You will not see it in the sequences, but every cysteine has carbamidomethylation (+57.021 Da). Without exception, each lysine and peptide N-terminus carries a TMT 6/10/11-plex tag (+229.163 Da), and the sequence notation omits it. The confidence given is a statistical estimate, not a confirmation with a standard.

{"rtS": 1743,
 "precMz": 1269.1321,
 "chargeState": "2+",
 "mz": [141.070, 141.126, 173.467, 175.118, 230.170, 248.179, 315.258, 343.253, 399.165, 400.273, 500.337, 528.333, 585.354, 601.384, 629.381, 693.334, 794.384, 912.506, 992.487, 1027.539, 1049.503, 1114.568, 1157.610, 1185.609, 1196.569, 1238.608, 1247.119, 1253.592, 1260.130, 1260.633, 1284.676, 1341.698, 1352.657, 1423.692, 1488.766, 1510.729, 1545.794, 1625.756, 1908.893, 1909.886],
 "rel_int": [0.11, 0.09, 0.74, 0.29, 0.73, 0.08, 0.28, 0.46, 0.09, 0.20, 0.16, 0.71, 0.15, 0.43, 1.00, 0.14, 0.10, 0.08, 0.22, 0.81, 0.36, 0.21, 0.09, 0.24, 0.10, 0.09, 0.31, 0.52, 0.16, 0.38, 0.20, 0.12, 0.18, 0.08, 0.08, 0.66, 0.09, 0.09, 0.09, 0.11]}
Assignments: {"y1": 175.12, "y6": 693.33, "y7": 794.38, "y9": 992.49, "y10": 1049.50, "y11": 1196.57, "y12": 1253.59, "y13": 1352.66, "y14": 1423.69, "y15": 1510.73, "y16": 1625.76, "y18": 1908.89, "b1": 343.25, "b2": 400.27, "b3": 528.33, "b4": 629.38, "b6": 912.51, "b7": 1027.54, "b8": 1114.57, "b9": 1185.61, "b10": 1284.68, "b11": 1341.70, "b12": 1488.77, "b13": 1545.79, "a1": 315.26, "a3": 500.34, "a4": 601.38, "a9": 1157.61, "parent-H2O^2+": 1260.13, "int. PWD": 399.17, "intact tag": 230.17, "parent-H2O^2+ iso1": 1260.63, "y18 iso1": 1909.89}
Top hit: LGQTPWDSAVGFGPTTATCSVR
How sure: very strong
Elemental formula: C108[13C]4H174N29[15N]O35S | Calculated monoisotopic mass: 2536.2583 Da | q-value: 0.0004 | Source protein: Uncharacterized protein (CTHT_0057610, G0SCL0) | Protein positions: 63-84 | Organism: Chaetomium thermophilum | Precursor neutral mass: 2536.250 Da | Residues the ladder does not order: P5-W6, P14-T15, A17-V21

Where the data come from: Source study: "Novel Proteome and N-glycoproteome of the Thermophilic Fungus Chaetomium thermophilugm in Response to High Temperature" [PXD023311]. The sample was taken from Thermochaetoides thermophila. The proteins underwent trypsin digestion. Fragmentation was carried out by HCD, with Q Exactive Plus as the instrument.